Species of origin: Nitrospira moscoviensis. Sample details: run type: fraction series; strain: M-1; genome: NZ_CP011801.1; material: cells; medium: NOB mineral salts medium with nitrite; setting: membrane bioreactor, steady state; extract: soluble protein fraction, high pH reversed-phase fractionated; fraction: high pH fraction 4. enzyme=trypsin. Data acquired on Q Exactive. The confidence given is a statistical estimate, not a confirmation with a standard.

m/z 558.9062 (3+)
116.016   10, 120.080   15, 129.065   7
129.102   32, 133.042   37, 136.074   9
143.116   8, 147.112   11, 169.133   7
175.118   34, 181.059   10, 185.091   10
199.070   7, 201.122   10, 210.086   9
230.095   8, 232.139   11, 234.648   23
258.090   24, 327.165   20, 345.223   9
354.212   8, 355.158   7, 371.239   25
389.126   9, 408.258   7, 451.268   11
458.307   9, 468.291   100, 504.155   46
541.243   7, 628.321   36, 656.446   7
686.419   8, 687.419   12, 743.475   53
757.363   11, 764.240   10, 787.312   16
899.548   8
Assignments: 175.118 (y1+ +R) | 371.239 (y3+ +PV) | 468.291 (y4+ +P) | 234.648 (y4++) | 628.321 (y5+ +C(+57.02)) | 757.363 (y6+ +E) | 185.091 (b2+ +SP) | 541.243 (b5+ +VPC(+57.02)) | 787.312 (b7+ +MD) | 354.212 (y3-NH3+) | 451.268 (y4-NH3+) | 504.155 (int. PC(+57.02)MD) | 764.240 (int. PC(+57.02)MDME) | 133.042 (imm(C(cam)))
Peptide: SPVPC(+57.02)MDMEC(+57.02)PPVR
Est. probability: 99%
Molecular formula: C68H111N19O22S4
Calculated mass: 1673.7034 Da
Precursor error: -3.9 ppm
Explained intensity: 53%
Backbone bonds with an ion: 8 of 13
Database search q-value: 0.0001
Species: Nitrospira moscoviensis
Precursor neutral mass: 1673.697 Da
Order not fixed by the main ion series: S1-P2, V3-C5, M6-D7, P12-V13
Likely interfering peptide: ESGVSVVIGLR, 2+, precursor 558.32. Ions: 345.223 (y3+) | 458.307 (y4+) | 656.446 (y6+) | 743.475 (y7+)